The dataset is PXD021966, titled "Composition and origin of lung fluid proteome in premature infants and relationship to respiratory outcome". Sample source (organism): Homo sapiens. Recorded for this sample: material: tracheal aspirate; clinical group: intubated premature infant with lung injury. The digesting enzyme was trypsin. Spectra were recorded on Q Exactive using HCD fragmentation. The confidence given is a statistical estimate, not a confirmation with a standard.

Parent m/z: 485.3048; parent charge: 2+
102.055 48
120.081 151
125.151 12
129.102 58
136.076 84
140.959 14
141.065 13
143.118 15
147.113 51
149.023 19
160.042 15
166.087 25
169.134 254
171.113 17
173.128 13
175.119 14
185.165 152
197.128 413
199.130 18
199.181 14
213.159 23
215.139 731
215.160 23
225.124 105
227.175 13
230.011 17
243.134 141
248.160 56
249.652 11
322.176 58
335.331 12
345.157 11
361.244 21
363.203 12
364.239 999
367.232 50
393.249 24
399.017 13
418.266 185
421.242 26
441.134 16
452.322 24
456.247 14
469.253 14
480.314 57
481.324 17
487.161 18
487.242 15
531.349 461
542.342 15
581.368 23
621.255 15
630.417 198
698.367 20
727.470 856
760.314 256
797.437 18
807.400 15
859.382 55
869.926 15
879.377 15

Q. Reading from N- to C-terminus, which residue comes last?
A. Lysine, symbol K.

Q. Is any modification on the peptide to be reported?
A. Negative.

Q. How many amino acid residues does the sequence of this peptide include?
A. 9 residues in total.

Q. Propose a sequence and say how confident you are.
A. ELPVLGLTK
Estimated confidence: very strong, 99%

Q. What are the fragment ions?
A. 147.113 y1 +K, 248.160 y2 +T, 361.244 y3 +L, 418.266 y4 +G, 531.349 y5 +L, 630.417 y6 +V, 727.470 y7 +P, 364.239 y7^2+, 243.134 b2 +EL, 129.102 y1-H2O, 225.124 b2-H2O, 322.176 b3-H2O, 421.242 b4-H2O, 102.055 a1, 215.139 a2, 143.118 internal LG-CO, 169.134 internal PV-CO, 171.113 internal LG, 185.165 internal VL-CO, 197.128 internal PV, 213.159 internal VL, 367.232 internal PVLG, 480.314 internal PVLGL, 581.368 internal PVLGLT